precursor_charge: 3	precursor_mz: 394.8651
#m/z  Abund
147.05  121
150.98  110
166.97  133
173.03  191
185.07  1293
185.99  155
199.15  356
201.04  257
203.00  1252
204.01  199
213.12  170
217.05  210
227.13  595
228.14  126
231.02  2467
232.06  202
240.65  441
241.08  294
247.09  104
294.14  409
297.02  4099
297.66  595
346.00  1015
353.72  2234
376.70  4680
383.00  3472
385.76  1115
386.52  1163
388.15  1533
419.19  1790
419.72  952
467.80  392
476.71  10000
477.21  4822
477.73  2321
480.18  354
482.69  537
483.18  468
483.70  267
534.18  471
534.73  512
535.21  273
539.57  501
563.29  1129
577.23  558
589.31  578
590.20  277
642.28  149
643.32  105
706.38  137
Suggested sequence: DDDMLLHPVK 0.99
Modifications: none | Matched intensity: 44% | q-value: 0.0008 | Protein: General transcription and DNA repair factor IIH subunit TFB1 (TFB1, P32776) | Position in protein: 325-334 | Taxon: Saccharomyces cerevisiae | Order not fixed by the main ion series: H7-K10
Peak assignments: {"203.00": "a2+", "231.02": "b2+", "240.65": "y4++", "297.02": "y5++", "346.00": "b3+", "353.72": "y6++", "419.19": "y7++", "476.71": "y8++", "480.18": "y4+", "534.18": "y9++", "706.38": "y6+"}

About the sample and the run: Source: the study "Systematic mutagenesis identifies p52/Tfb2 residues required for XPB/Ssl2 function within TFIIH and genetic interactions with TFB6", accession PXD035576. Sample origin: Saccharomyces cerevisiae. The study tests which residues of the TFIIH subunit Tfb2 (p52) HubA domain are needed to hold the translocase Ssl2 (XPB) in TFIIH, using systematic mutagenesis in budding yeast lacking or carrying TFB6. Sample conditions: material: Rad3-protein A immunoprecipitate (TFIIH) from whole-cell extract; medium: CSM minus leucine; extract: IgG pull-down, TEV elution, trypsin digest. Digestion: trypsin. Instrument of acquisition: Orbitrap Eclipse. Fragments were measured at unit resolution, so match them within 0.5 m/z.